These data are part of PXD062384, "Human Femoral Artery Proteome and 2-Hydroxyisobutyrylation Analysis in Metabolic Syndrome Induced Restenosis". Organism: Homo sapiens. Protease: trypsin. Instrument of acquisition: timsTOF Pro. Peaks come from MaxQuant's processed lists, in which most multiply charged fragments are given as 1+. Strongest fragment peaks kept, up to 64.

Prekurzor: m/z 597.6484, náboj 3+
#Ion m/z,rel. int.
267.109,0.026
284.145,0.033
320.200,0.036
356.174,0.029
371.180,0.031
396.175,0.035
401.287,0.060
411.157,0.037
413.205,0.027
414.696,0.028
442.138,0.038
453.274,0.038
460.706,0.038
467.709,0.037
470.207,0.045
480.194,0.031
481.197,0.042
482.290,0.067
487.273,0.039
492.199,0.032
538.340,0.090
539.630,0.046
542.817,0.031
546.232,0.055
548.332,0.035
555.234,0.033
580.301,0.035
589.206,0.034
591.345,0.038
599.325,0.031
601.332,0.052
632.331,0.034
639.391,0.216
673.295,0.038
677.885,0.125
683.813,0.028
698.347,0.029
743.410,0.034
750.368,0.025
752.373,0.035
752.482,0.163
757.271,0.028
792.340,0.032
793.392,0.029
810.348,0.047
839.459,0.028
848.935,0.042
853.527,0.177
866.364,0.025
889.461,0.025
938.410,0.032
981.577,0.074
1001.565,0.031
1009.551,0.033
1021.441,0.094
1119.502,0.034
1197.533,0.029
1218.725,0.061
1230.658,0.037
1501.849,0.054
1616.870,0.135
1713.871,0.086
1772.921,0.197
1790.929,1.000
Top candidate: SSDFHVHQTITHLLR - 99%
Molecular formula: C79H123N25O23 | Calculated mass: 1789.9224 Da | Matched intensity: 60% | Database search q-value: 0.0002 | Species: Homo sapiens | Measured neutral mass: 1789.923 Da | Residues the ladder does not order: H5-V6, L14-R15
Explained peaks: 1790.929 p, 639.391 y5, 853.527 y7, 752.482 y6, 1616.870 y13, 677.885 y11 2+, 1021.441 b9-H2O, 538.340 y4, 981.577 y8, 482.290 y8-H2O 2+, 401.287 y3, 1501.849 y12, 810.348 b7, 539.630 y13 3+, 673.295 b6, 460.706 b8-H2O 2+, 320.200 y5 2+, 752.373 b13 2+, 792.340 b7-H2O, 938.410 b8